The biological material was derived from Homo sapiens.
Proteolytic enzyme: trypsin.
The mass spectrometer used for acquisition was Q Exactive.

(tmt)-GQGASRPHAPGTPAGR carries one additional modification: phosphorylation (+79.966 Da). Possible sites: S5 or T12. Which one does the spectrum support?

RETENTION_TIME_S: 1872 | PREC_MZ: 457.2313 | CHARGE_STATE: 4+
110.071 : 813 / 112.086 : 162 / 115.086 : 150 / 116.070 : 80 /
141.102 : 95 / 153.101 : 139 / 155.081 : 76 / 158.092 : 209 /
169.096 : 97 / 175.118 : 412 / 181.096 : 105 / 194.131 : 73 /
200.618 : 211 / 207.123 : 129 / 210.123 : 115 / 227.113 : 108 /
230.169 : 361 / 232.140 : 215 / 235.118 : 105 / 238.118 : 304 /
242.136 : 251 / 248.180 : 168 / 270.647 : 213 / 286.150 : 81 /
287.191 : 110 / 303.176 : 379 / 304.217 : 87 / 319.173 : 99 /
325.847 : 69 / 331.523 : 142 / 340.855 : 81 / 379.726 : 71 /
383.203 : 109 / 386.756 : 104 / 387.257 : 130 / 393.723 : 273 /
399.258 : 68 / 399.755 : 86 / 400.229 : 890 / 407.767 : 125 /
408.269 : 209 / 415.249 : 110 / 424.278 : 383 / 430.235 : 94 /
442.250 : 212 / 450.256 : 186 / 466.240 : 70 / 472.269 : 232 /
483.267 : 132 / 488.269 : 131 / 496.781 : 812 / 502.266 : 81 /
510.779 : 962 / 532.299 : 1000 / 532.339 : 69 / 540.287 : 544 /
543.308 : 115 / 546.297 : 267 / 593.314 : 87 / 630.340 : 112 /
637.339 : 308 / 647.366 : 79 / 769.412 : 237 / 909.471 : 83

The peptide is (tmt)-GQGASRPHAPGT(ph)PAGR, with the modification on T12. Checked against b6^2 at 393.723, b8^2 at 510.779 and b9^2 at 546.297: T12 fits, no fit for S5.

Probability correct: 0.99
Fragment assignments:
mz,ion
110.071,immonium H
112.086,immonium R-NH3
141.102,int. AP-CO
155.081,int. PG
158.092,y1-NH3
169.096,int. AP
175.118,y1
200.618,y4^2
207.123,int. PH-CO
230.169,cleaved tag
232.140,y2
235.118,int. PH
242.136,y5-H3PO4^2
270.647,y6-H3PO4^2
286.150,y3-NH3
287.191,b1
303.176,y3
319.173,y7-H3PO4^2
340.855,b8^3
383.203,y4-NH3
387.257,a2
393.723,b6^2
400.229,y4
415.249,b2
442.250,b7^2
472.269,b3
483.267,y5-H3PO4
502.266,b8-NH3^2
510.779,b8^2
540.287,y6-H3PO4
543.308,b4
546.297,b9^2
593.314,y12-H3PO4^2
630.340,b5
637.339,y7-H3PO4
769.412,b6-NH3